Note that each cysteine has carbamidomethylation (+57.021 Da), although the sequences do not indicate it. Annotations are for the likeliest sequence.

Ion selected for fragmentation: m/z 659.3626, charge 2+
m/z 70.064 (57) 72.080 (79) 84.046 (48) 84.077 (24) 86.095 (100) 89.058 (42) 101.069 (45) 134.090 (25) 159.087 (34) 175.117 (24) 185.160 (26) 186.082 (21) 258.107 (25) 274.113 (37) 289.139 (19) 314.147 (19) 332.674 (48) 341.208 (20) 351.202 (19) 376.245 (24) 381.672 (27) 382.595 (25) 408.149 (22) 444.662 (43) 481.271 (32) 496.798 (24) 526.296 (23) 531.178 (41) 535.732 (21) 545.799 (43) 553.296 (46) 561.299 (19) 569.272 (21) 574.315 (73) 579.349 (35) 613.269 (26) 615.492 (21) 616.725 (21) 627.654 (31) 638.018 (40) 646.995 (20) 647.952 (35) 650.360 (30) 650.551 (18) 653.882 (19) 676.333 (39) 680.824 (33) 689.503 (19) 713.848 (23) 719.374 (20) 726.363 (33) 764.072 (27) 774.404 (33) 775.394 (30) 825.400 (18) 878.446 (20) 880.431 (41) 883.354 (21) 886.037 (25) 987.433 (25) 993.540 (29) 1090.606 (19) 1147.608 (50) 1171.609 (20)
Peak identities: 579.35 (y5) | 993.54 (y8 +LDW) | 1090.61 (y9 +P) | 545.80 (y9 2+) | 1147.61 (y10 +G) | 574.32 (y10 2+) | 553.30 (b6) | 1171.61 (b11) | 650.36 (precursor-H2O 2+) | 70.06 (immonium P) | 72.08 (immonium V) | 86.10 (immonium L/I)
Proposed sequence: GIGPLDWVYGIK
P(correct): 0.95
PTMs: none; Elemental formula: C64H96N14O16; Calculated mass: 1316.7129 Da; Mass error: -1.7 ppm; Share of listed intensity explained: 29%; Backbone bonds with an ion: 6 of 11; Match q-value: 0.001; Protein match: non-specific serine/threonine protein kinase (L484_025133, W9RL51); Residues the ladder does not order: G1-I2, L5-D6, V8-I11

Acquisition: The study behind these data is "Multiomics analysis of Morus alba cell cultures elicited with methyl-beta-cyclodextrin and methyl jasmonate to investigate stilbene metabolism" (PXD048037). The specimen is from Morus alba. Digestion enzyme: trypsin. Spectra were recorded on 6550 iFunnel Q-TOF LC/MS using CID fragmentation.